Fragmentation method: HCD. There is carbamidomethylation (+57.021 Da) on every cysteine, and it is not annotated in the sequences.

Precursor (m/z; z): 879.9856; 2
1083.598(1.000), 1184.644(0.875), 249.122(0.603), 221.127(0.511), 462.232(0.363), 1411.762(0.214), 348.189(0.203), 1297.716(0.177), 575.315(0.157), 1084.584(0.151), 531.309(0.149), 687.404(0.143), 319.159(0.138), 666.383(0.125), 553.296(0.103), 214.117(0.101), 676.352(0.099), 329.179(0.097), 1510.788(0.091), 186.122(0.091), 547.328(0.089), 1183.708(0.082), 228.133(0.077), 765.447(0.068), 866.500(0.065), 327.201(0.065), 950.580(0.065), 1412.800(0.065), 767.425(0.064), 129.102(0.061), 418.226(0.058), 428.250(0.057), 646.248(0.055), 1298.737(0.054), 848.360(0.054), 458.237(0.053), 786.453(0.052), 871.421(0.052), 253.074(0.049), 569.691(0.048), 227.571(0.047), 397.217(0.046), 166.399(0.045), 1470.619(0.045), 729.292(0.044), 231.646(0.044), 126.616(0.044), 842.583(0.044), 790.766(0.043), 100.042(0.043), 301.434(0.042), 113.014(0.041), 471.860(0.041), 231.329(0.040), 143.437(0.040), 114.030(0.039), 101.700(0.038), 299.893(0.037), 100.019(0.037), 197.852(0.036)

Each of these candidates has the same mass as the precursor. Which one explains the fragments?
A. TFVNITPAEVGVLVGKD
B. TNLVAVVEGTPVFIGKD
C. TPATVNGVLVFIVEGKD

Option: A; peptide: TFVNITPAEVGVLVGKD. Matching b and y ions: 12 for A, 3 for B and 1 for C.

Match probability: 99%
Peak identities:
1083.598 y11
1184.644 y12
249.122 b2
221.127 a2
462.232 b4
1411.762 y14
348.189 b3
1297.716 y13
575.315 b5
531.309 y5
687.404 y7
319.159 y3
553.296 internal PAEVGV
214.117 internal VN
329.179 internal NIT
186.122 internal GK
228.133 internal NI
327.201 internal VNI
418.226 y4
428.250 internal VNIT